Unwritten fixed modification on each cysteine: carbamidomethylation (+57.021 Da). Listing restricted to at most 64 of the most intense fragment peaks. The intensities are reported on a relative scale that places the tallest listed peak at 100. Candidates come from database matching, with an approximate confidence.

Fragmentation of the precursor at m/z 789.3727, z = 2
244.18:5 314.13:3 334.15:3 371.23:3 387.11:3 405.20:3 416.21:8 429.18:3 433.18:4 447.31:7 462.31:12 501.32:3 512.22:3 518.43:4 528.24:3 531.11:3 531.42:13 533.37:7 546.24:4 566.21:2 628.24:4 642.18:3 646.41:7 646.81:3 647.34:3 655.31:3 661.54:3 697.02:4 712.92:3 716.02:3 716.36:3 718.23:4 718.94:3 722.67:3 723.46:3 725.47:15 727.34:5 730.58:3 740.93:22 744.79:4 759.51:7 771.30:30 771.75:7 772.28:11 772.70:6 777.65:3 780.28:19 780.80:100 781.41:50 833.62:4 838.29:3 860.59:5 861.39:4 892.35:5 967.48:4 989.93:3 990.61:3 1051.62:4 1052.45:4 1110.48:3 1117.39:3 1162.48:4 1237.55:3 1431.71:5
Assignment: QAMEEETIDDRIK
Est. probability: 99%
Matched intensity: 34%; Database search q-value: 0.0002; Protein match: W2 domain-containing protein (AB1Y20_014881, A0AB34JYS4); Residues: 255-267; Organism: Prymnesium parvum; Measured neutral mass: 1576.731 Da; Residues the ladder does not order: A2-E6, R11-K13
Fragment assignments: 314.13 b3-NH3 | 416.21 y3 | 531.42 y4 | 646.41 y5 | 718.23 b6 | 725.47 y12^2+ | 759.51 y6 | 780.80 prec-H2O^2+ | 860.59 y7 | 1162.48 b10

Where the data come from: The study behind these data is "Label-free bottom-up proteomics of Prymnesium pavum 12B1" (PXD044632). Organism(s): Prymnesium parvum. Sample details: strain: 12B1; material: lyophilized cell pellet; extract: tryptic peptides (urea/SDS lysate). The proteins had been digested by trypsin. The measurements used Orbitrap Fusion as the mass spectrometer and CID for fragmentation. The fragment scans are low resolution (about ±0.5 m/z).